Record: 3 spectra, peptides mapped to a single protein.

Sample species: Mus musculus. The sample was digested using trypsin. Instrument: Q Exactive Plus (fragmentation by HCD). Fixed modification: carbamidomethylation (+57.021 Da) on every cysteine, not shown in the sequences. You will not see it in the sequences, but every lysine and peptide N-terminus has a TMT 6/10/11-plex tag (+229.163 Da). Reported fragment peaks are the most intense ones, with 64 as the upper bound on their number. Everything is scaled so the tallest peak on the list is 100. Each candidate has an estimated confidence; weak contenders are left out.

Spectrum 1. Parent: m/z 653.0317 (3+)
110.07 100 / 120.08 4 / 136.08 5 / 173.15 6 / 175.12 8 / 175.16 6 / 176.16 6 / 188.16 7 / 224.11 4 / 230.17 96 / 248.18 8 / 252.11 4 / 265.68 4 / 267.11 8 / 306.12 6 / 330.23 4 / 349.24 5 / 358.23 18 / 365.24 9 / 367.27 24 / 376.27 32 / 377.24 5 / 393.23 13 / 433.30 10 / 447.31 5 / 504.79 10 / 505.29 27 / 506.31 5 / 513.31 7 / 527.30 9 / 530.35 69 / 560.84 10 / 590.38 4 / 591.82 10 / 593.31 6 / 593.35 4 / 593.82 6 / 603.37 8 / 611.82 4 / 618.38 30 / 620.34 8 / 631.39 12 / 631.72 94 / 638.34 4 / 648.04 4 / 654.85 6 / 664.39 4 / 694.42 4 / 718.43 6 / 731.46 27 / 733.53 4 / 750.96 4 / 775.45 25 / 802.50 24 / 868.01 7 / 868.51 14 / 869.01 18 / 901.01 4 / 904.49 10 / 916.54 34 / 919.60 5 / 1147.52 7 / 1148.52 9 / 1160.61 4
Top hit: QFILANHEGSTPGK (confidence 0.99)
Labelled peaks:
| m/z | ion |
|---|---|
| 110.07 | Imm-H |
| 120.08 | Imm-F |
| 224.11 | internal-NH-CO |
| 230.17 | intact tag |
| 252.11 | internal-NH |
| 265.68 | y3^2+ |
| 267.11 | internal-HE |
| 330.23 | a1 |
| 358.23 | b1 |
| 376.27 | y1 |
| 433.30 | y2 |
| 505.29 | b2 |
| 527.30 | b7^2+ |
| 530.35 | y3 |
| 590.38 | a3 |
| 591.82 | b8^2+ |
| 611.82 | b9-NH3^2+ |
| 618.38 | b3 |
| 620.34 | b9^2+ |
| 631.39 | y4 |
| 654.85 | b10-H2O^2+ |
| 718.43 | y5 |
| 731.46 | b4 |
| 775.45 | y6 |
| 802.50 | b5 |
| 904.49 | y7 |
| 916.54 | b6 |

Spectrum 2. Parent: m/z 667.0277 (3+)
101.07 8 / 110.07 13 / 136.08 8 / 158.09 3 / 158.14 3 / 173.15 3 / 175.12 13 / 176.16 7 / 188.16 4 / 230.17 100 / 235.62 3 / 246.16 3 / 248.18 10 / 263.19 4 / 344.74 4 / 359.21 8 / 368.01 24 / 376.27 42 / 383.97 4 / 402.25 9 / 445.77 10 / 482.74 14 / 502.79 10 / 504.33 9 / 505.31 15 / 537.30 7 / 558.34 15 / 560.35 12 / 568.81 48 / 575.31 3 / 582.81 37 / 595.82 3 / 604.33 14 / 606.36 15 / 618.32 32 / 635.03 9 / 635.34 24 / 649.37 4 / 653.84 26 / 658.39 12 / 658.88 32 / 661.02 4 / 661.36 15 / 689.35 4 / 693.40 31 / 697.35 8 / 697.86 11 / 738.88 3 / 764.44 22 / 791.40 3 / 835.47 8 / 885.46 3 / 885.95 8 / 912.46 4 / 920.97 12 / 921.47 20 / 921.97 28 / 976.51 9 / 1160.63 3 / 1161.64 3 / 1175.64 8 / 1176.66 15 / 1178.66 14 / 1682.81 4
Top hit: EKSSNCAASTEK (confidence 0.99)
Labelled peaks:
| m/z | ion |
|---|---|
| 230.17 | intact tag |
| 359.21 | b1 |
| 376.27 | y1 |
| 402.25 | b3^2+ |
| 445.77 | b4^2+ |
| 502.79 | b5^2+ |
| 505.31 | y2 |
| 582.81 | b6^2+ |
| 606.36 | y3 |
| 618.32 | b7^2+ |
| 653.84 | b8^2+ |
| 661.02 | precursor-H2O^3+ |
| 661.36 | precursor-NH3^3+ |
| 693.40 | y4 |
| 697.35 | b9^2+ |
| 697.86 | b9^2+ isotope |
| 738.88 | b10-H2O^2+ |
| 764.44 | y5 |
| 835.47 | y6 |

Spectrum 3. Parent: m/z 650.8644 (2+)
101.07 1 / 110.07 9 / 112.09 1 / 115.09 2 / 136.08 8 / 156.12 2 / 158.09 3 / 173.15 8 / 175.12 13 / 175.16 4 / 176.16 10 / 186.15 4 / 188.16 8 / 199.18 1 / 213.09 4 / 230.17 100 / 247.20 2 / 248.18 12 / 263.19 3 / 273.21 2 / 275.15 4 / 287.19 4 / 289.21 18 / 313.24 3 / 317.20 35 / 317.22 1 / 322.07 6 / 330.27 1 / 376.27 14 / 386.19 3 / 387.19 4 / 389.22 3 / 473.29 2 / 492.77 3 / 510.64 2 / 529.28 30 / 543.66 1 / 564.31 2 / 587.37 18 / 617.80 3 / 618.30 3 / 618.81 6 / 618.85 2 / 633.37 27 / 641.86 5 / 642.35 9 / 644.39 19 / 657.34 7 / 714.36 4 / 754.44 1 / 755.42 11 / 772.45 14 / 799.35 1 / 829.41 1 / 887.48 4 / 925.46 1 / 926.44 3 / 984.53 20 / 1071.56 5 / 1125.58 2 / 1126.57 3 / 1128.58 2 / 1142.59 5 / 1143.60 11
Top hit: SPDQGPNK (confidence 0.99)
Labelled peaks:
| m/z | ion |
|---|---|
| 101.07 | Imm-Q |
| 213.09 | internal-PD |
| 230.17 | intact tag |
| 289.21 | a1 |
| 317.20 | b1 |
| 376.27 | y1 |
| 473.29 | y2-NH3 |
| 492.77 | y7^2+ |
| 529.28 | b3 |
| 587.37 | y3 |
| 641.86 | precursor-H2O^2+ |
| 642.35 | precursor-NH3^2+ |
| 644.39 | y4 |
| 657.34 | b4 |
| 714.36 | b5 |
| 755.42 | y5-NH3 |
| 772.45 | y5 |
| 887.48 | y6 |
| 925.46 | b7 |
| 984.53 | y7 |

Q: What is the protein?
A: Nuclear receptor subfamily 2 group C member 1 (Nr2c1, Q505F1).

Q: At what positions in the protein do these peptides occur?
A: QFILANHEGSTPGK (43-56), SPDQGPNK (89-96), EKSSNCAASTEK (183-194).

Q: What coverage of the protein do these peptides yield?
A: 34 of 590 residues covered (6%).